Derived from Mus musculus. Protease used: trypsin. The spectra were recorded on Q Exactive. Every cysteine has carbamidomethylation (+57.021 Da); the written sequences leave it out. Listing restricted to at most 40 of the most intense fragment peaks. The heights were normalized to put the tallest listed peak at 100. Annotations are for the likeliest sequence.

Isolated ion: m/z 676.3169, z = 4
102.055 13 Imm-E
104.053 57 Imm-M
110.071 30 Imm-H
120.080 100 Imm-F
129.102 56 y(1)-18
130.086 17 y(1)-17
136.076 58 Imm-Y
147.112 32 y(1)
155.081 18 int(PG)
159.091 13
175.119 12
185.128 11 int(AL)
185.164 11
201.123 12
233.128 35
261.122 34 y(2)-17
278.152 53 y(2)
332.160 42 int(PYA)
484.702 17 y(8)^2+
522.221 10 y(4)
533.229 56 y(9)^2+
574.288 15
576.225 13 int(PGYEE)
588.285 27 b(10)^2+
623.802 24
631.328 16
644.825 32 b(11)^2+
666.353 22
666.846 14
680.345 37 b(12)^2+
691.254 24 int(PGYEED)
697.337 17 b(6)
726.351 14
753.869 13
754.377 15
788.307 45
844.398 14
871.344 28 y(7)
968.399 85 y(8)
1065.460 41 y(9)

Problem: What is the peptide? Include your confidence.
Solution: ASCHKLFPYALAFMPPGYEEDMK
Confidence: very high